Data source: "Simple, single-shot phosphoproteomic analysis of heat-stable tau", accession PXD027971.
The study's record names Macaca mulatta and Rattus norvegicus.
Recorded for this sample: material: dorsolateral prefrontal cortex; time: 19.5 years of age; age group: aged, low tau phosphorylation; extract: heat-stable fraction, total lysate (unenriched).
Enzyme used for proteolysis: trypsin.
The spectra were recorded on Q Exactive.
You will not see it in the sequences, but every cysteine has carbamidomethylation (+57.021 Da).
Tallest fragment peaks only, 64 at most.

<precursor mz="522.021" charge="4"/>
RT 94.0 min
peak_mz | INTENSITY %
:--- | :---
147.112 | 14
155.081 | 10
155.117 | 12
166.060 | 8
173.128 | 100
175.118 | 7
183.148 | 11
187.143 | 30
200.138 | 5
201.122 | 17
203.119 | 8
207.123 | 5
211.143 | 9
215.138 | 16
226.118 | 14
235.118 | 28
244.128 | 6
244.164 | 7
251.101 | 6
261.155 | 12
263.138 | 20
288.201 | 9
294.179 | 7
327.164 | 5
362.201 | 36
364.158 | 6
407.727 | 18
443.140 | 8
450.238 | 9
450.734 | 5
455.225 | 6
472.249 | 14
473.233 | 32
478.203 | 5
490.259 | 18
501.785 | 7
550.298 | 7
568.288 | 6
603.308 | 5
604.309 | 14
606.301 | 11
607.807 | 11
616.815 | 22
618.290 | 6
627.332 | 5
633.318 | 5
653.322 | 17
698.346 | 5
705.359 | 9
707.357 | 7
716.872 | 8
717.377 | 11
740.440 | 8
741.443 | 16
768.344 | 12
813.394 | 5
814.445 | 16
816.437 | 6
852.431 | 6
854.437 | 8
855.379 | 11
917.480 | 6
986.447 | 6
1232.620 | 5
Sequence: SLPHENKPLTLSDYQTNK
Probability: 90%
Modifications: none | Explained intensity: 43% | Backbone bonds with an ion: 8 of 17 | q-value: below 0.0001
Interpreted peaks: [(147.112, "y1+"), (173.128, "a2+"), (201.122, "b2+"), (244.128, "y2-NH3+"), (261.155, "y2+"), (327.164, "y5++"), (362.201, "y3+"), (364.158, "PHE internal"), (472.249, "y4-H2O+"), (473.233, "y4-NH3+"), (478.203, "PHEN internal"), (490.259, "y4+"), (550.298, "b10-H2O++"), (627.332, "PLTLSD internal"), (653.322, "y5+"), (716.872, "b13++"), (717.377, "b13++ isotope"), (768.344, "y6+"), (855.379, "y7+")]